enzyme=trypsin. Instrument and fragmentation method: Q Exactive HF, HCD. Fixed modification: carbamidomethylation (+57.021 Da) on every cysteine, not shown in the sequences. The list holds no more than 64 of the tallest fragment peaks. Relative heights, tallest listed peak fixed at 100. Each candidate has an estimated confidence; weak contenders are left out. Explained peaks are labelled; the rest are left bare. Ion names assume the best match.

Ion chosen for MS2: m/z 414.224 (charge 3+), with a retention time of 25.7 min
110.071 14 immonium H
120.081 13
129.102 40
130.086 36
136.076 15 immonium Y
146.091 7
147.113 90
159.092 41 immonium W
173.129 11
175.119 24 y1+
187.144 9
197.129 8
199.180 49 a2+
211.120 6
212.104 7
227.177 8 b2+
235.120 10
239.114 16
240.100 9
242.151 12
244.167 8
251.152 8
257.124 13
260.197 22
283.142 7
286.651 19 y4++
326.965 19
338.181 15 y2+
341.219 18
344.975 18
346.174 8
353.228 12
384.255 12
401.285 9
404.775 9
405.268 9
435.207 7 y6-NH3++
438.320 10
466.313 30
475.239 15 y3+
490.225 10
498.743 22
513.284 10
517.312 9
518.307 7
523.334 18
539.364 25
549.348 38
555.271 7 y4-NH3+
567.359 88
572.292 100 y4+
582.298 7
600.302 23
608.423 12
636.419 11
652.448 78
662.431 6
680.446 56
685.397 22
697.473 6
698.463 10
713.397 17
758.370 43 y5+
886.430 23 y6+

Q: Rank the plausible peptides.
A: {"IIQQWPHYR": "very strong, 99%"}